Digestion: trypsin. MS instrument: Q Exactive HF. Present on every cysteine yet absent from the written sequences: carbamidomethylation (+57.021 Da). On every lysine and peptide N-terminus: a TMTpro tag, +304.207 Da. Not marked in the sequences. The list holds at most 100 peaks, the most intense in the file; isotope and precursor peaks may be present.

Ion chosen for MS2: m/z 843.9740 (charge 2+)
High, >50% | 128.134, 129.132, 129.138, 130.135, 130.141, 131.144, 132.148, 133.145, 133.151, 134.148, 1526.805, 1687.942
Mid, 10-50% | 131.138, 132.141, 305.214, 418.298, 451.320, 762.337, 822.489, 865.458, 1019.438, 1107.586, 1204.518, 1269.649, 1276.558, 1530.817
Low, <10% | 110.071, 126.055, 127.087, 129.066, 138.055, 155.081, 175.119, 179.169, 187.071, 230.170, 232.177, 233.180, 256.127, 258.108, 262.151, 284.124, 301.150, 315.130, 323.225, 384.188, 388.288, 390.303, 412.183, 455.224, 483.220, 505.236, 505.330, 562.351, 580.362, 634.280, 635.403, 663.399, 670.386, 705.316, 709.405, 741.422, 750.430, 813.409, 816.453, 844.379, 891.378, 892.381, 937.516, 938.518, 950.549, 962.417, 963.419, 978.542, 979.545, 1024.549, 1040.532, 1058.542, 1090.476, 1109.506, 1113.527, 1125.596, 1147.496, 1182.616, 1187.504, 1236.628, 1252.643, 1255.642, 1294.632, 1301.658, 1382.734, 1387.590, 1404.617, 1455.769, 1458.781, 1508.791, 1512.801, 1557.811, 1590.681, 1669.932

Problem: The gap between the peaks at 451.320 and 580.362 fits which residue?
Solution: The observed gap, 129.042, agrees with the residue mass of glutamate (E), 129.043.

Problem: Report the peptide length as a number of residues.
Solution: The peptide has 10 residues.

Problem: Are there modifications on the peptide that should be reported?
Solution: Negative.

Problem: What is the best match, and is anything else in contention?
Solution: LSGTSDIEEK
Estimated confidence: near certain, 99%

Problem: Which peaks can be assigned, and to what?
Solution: tag reporter = 128.134 | tag reporter = 129.132 | tag reporter = 129.138 | tag reporter = 130.135 | tag reporter = 130.141 | tag reporter = 131.138 | tag reporter = 131.144 | tag reporter = 132.141 | tag reporter = 132.148 | tag reporter = 133.145 | tag reporter = 133.151 | tag reporter = 134.148 | cleaved tag = 305.214 | a1 = 390.303 | b1 = 418.298 | y1 = 451.320 | b2 = 505.330 | b3 = 562.351 | y2 = 580.362 | a4 = 635.403 | b4 = 663.399 | y3 = 709.405 | b5 = 750.430 | y4 = 822.489 | b6 = 865.458 | y5 = 937.516 | y5+i = 938.518 | a7 = 950.549 | b7 = 978.542 | b7+i = 979.545 | y6 = 1024.549 | b8 = 1107.586 | y7 = 1125.596 | y8 = 1182.616 | b9 = 1236.628 | y9 = 1269.649

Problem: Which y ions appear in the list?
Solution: y1, y2, y3, y4, y5, y6, y7, y8 and y9.